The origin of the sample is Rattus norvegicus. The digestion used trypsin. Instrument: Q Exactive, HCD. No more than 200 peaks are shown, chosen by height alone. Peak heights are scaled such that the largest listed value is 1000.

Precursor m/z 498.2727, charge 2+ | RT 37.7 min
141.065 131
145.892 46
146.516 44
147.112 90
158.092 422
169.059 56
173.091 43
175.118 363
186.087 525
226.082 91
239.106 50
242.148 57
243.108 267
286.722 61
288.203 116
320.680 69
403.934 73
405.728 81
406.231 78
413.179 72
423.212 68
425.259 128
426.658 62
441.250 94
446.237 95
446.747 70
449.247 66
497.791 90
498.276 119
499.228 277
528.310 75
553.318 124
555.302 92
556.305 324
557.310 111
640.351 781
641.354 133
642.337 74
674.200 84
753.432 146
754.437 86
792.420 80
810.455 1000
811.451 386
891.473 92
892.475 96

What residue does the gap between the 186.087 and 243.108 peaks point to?
Gap 57.021: glycine (G), residue mass 57.021.

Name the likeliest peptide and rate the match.
NAGLSQHLR [99%]

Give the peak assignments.
y1+ (175.118), y2+ (288.203), y3+ (425.259), y4+ (553.318), y5+ (640.351), y5++ (320.680), y6+ (753.432), y7+ (810.455), y7++ (405.728), y8++ (441.250), b2+ (186.087), b3+ (243.108), b2-NH3+ (169.059), b3-NH3+ (226.082), a2+ (158.092), int. AGL (242.148), y7++ isotope (406.231), y5+ isotope (641.354), y6+ isotope (754.437), y7+ isotope (811.451)

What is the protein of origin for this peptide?
Zinc finger protein 275 (Zfp275, D3ZRH5), residues 263 to 271.

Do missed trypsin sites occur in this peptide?
None present.

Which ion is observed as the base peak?
m/z 810.455 represents y7+, namely the last 7 residues (GLSQHLR), charge 1+.